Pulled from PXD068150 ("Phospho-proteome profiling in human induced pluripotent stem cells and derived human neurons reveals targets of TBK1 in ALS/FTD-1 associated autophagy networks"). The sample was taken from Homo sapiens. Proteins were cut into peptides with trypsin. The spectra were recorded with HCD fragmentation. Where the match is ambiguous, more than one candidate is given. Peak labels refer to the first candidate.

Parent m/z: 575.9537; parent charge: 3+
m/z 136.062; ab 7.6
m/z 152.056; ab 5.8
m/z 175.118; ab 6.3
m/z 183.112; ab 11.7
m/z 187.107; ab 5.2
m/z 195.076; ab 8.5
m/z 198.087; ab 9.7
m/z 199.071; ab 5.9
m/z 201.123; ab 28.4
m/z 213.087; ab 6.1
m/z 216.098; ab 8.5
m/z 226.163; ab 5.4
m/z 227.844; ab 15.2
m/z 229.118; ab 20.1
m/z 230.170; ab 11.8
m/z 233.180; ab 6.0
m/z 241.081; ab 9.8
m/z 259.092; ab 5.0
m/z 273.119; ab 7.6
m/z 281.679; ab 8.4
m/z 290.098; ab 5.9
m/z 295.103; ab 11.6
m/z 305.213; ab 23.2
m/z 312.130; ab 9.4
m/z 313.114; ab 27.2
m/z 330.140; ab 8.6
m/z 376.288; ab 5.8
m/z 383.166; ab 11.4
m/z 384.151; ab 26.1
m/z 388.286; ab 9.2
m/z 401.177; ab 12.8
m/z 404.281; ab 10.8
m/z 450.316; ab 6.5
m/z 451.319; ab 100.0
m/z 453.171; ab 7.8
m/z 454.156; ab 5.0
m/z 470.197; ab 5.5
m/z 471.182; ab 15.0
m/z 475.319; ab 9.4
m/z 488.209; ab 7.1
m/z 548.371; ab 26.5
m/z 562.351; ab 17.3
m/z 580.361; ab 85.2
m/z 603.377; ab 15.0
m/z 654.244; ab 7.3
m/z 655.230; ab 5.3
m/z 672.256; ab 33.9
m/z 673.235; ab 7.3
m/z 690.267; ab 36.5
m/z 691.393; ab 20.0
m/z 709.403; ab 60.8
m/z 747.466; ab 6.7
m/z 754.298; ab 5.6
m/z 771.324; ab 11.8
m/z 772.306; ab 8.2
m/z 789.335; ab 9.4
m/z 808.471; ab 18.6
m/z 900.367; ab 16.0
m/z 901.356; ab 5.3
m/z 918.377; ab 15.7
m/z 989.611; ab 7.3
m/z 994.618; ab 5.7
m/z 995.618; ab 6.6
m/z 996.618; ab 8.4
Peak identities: y1 +K[TMTpro] = 451.32, y1²⁺ = 226.16, y2 +E = 580.36, y3 +E = 709.40, y4 +V = 808.47, b2 +QS = 216.10, b3 +N = 330.14, b4 +A = 401.18, b5 +S = 488.21, b7 +SD = 690.27, b8 +V = 789.34, b9 +E = 918.38, y2-H2O = 562.35, y2-H2O²⁺ = 281.68, y3-H2O = 691.39, b2-H2O = 198.09, b2-NH3 = 199.07, b3-H2O = 312.13, b3-NH3 = 313.11, b4-H2O = 383.17, b4-NH3 = 384.15, b5-H2O = 470.20, b5-NH3 = 471.18, b7-H2O = 672.26, b7-NH3 = 673.24, b8-H2O = 771.32, b8-NH3 = 772.31, b9-H2O = 900.37, b9-NH3 = 901.36, VE-CO internal = 201.12, VE internal = 229.12, EE-H2O internal = 241.08, EE internal = 259.09, SNA internal = 273.12, SSD internal = 290.10, intact tag = 305.21
Top hit: QSNASSDVEVEEK[TMTpro] (99%)
Mods: a TMTpro tag on K13; Molecular formula: C64[13C]7H117N17[15N]2O30; Mass error: +0.2 ppm; Cleavages seen: 10 of 12; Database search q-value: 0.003; Protein: PC4 and SFRS1-interacting protein (PSIP1, O75475); Organism: Homo sapiens; Precursor neutral mass: 1724.839 Da